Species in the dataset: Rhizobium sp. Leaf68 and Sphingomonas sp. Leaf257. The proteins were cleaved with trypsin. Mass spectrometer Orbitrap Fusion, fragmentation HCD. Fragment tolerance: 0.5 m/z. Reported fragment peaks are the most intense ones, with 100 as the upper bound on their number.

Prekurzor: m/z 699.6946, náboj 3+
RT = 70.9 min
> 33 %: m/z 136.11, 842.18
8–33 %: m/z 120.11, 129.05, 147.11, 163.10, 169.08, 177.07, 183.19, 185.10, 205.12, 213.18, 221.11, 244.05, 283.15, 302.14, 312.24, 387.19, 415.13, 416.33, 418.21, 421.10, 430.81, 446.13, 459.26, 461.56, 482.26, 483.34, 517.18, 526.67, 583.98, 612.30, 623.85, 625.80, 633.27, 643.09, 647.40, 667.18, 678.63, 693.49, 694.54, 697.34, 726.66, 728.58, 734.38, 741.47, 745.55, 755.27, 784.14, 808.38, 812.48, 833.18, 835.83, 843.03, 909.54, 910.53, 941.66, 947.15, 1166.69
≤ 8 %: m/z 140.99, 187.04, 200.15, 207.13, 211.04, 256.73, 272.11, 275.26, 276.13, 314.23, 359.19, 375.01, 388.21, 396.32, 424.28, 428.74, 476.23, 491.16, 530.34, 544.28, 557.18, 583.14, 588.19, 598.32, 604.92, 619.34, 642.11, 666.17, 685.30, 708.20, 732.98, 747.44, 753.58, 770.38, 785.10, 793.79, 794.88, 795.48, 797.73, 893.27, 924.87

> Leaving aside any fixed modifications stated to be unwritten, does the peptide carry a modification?
Yes. Present: oxidation on M1.

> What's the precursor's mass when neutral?
First m/z − 1.00728, then × 3: 2096.062 Da.

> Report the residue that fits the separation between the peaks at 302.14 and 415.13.
Observed difference: 112.99. Matching residue: leucine or isoleucine (L/I). Residue mass: 113.08.

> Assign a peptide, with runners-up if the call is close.
M(ox)GPIPANYAGSLTDYAALKK
Chance of being right: 99%

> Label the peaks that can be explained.
y1: 147.11
y2: 275.26
y4: 459.26
y5: 530.34
y6: 693.49
y7: 808.38
y8: 909.54
y11: 1166.69
y11²⁺: 583.98
y12²⁺: 619.34
y16²⁺: 842.18
y18²⁺: 947.15
b2: 205.12
b3: 302.14
b4: 415.13
b7: 697.34
b2-H2O: 187.04
a1: 120.11
a2: 177.07
a4: 387.19
Imm-Y: 136.11
y6 isotope: 694.54
y8 isotope: 910.53

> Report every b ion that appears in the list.
b2, b3, b4 and b7.